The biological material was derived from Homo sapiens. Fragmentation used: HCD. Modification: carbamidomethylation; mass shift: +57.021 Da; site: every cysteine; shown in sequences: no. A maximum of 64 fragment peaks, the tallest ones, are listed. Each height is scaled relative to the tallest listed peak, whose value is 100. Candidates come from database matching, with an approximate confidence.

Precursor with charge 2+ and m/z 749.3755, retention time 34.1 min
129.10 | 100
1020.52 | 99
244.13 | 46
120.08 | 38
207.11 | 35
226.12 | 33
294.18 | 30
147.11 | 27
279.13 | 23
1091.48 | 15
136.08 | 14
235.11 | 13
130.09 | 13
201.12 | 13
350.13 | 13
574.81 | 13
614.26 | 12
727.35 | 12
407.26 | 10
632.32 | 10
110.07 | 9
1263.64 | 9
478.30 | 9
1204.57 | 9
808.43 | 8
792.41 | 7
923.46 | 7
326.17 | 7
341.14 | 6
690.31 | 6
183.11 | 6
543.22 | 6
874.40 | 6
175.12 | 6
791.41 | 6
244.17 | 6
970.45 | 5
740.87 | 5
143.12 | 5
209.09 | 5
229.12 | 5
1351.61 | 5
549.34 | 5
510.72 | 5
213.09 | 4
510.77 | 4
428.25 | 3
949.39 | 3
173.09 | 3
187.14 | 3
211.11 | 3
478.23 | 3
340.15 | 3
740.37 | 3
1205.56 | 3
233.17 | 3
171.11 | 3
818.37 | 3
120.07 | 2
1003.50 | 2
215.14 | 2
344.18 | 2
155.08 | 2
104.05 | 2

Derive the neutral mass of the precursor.
The neutral mass is 1496.736 Da, from (m/z − 1.00728) × 2.

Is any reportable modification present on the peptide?
None to report.

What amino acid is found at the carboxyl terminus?
Lysine, symbol K.

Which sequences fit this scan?
SFDKPDQMAALFK - firm

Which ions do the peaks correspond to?
y1-H2O 129.10; y9 1020.52; int DK 244.13; imm. F 120.08; a2 207.11; y2 294.18; y1 147.11; b10 1091.48; b2 235.11; y1-NH3 130.09; b3 350.13; y10(2+) 574.81; int PDQMAA 614.26; y3 407.26; y11(2+) 632.32; y11 1263.64; y4 478.30; b11 1204.57; y7 808.43; y8 923.46; int PDQ 341.14; b6 690.31; int PDQMA 543.22; y7-NH3 791.41; prec-NH3(2+) 740.87; b12 1351.61; y5 549.34; b9(2+) 510.72; int PD 213.09; y9(2+) 510.77; b8 949.39; b4 478.23; prec-H2O(2+) 740.37; b7 818.37; y9-NH3 1003.50; imm. M 104.05

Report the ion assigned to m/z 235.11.
m/z: 235.11 | Ion: b2 | Description: the first 2 residues (SF), charge 1+

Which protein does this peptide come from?
Nck-associated protein 1 (NCKAP1, Q9Y2A7), residues 883 to 895.

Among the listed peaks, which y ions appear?
y1, y2, y3, y4, y5, y7, y8, y9, y10 and y11.

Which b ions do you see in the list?
b2, b3, b4, b6, b7, b8, b9, b10, b11 and b12.